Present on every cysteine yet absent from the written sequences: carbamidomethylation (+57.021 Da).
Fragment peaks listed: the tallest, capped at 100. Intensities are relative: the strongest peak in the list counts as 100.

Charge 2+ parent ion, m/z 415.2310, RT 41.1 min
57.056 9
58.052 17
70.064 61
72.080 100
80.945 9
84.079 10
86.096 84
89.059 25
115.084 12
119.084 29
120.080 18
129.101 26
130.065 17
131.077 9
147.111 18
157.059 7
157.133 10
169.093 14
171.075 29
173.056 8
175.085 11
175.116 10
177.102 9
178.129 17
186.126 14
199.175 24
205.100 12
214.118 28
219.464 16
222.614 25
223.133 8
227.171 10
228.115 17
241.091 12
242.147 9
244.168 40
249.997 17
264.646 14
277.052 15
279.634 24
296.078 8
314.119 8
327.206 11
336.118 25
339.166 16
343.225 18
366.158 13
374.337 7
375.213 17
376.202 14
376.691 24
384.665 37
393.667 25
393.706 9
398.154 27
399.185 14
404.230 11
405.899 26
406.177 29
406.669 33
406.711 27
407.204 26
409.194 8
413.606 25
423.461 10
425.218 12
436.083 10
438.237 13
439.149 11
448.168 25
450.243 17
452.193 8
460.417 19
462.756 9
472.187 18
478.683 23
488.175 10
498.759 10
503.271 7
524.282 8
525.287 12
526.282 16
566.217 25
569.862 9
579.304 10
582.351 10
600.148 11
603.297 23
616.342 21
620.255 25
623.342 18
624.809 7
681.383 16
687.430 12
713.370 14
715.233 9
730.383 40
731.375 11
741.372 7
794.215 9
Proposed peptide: VNLQMPK - 0.90
Modifications: none
Formula: C36H64N10O10S
Calculated monoisotopic mass: 828.4528 Da
Mass error: -6.4 ppm
Intensity explained: 26%
Backbone bonds with an ion: 6 of 6
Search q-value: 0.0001
Protein's organism: Haloferax mediterranei
Neutral mass: 828.447 Da
Order not shown by the fragments: none
Annotated peaks:
y1: 147.111
y2: 244.168
y3: 375.213
y4: 503.271
y5: 616.342
y6: 730.383
b2: 214.118
b3: 327.206
y6-NH3: 713.370
b4-NH3: 438.237
a2: 186.126
P immonium: 70.064
V immonium: 72.080
L/I immonium: 86.096

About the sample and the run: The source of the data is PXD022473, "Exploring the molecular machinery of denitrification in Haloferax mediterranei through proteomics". Source organism: Haloferax mediterranei ATCC 33500. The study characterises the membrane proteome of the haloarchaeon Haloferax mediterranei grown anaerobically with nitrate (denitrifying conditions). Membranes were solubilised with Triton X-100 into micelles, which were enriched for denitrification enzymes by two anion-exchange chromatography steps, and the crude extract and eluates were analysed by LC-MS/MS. Sample conditions: strain: R-4 (ATCC 33500); material: membrane fraction (detergent micelles); genotype: wild type; treatment: anaerobic with 50 mM nitrate (denitrifying); time: 6 days anaerobic incubation; medium: 20% salt water with 0.5% yeast extract; extract: Triton X-100 solubilised membrane proteins; method: reversed-phase peptide LC, positive ESI QTOF, Auto MS/MS. The protein sample was treated with trypsin for digestion. Dissociation method: CID.